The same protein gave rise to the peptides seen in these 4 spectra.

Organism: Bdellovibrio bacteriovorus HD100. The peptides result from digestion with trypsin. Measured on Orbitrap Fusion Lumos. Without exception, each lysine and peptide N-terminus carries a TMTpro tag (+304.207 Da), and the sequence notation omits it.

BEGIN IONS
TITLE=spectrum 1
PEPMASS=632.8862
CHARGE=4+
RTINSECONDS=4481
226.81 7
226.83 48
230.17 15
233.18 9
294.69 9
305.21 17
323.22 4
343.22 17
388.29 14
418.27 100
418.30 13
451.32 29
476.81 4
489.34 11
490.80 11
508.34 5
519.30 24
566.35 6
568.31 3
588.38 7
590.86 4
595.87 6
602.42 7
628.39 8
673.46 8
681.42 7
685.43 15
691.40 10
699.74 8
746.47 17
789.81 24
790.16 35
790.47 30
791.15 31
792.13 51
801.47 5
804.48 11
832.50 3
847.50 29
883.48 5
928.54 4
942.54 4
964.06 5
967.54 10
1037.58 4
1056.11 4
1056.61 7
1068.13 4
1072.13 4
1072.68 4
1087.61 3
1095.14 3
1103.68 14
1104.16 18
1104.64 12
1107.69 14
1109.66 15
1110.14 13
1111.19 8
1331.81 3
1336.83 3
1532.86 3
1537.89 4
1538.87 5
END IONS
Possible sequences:
1. LALASALKDSDLRDK, 99%
What each peak is: intact tag 305.21; y(4)++ 418.27; b(1) 418.30; y(1) 451.32; b(2) 489.34; y(6)++ 519.30; y(2) 566.35; y(7)-NH3++ 568.31; b(3) 602.42; parent-H2O++++ 628.39; b(4) 673.46; b(9)++ 746.47; b(11)++ 847.50; y(11)++ 928.54; y(12)++ 964.06; y(6) 1037.58; y(14)++ 1056.11; y(14)++ M+1 1056.61

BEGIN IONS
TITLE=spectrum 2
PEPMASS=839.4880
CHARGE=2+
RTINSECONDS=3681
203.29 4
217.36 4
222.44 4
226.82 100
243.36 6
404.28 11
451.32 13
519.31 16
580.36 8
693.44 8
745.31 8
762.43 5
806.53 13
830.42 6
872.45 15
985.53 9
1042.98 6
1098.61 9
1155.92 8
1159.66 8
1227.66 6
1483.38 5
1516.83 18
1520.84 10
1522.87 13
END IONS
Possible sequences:
1. VDTHDLLEK, 99%
What each peak is: b(1) 404.28; y(1) 451.32; b(2) 519.31; y(2) 580.36; y(3) 693.44; y(4) 806.53; b(5) 872.45; b(6) 985.53; b(7) 1098.61; y(7) 1159.66; b(8) 1227.66

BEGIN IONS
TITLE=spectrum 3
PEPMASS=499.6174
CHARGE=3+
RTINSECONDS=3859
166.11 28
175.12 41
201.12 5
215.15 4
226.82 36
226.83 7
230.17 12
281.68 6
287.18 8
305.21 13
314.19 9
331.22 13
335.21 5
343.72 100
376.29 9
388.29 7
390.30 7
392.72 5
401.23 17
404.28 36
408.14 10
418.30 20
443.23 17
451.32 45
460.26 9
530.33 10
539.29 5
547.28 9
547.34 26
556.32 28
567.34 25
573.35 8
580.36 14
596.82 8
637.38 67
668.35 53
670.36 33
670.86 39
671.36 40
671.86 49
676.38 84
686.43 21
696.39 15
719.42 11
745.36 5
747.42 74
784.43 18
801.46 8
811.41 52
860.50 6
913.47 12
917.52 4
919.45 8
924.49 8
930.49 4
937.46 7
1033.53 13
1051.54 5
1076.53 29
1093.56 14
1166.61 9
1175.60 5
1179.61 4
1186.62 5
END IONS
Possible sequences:
1. VYEDLLERR, 99%
What each peak is: y(2)++ 166.11; y(1) 175.12; y(4)++ 287.18; intact tag 305.21; y(2)-NH3 314.19; y(2) 331.22; y(5)-NH3++ 335.21; y(5)++ 343.72; a(1) 376.29; y(6)-NH3++ 392.72; y(6)++ 401.23; b(1) 404.28; internal YED 408.14; y(3)-NH3 443.23; y(3) 460.26; y(8)++ 547.28; y(4)-NH3 556.32; b(2) 567.34; y(4) 573.35; y(5) 686.43; b(3) 696.39; y(6)-NH3 784.43; y(6) 801.46; b(4) 811.41; y(7)-NH3 913.47; b(5) 924.49; y(7) 930.49; y(8)-NH3 1076.53; y(8) 1093.56; b(7) 1166.61
Probable co-eluting peptide: IEEALGEK, 3+, precursor 499.63. Ions: y(1) 451.32; b(2) 547.34; y(2) 580.36; y(3) 637.38; b(3) 676.38; b(4) 747.42; b(5) 860.50; b(6) 917.52

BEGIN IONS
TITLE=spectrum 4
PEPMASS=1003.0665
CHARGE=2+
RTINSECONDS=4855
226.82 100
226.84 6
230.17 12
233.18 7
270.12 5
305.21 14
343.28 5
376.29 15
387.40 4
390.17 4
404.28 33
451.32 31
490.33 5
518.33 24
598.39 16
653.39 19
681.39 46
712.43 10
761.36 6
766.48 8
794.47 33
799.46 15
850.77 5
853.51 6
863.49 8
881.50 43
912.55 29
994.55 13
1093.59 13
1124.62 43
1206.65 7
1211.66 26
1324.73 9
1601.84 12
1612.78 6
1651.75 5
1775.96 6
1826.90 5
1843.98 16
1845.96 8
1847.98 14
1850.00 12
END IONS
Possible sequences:
1. VNYLSPDLSNFK, 99%
What each peak is: intact tag 305.21; a(1) 376.29; b(1) 404.28; y(1) 451.32; a(2) 490.33; b(2) 518.33; y(2) 598.39; a(3) 653.39; b(3) 681.39; y(3) 712.43; a(4) 766.48; b(4) 794.47; y(4) 799.46; a(5) 853.51; b(5)-H2O 863.49; b(5) 881.50; y(5) 912.55; parent-NH3++ 994.55; b(7) 1093.59; y(7) 1124.62; y(8) 1211.66; y(9) 1324.73; y(11) 1601.84

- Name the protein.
  Uncharacterized protein (Bd2680, Q6MJT8).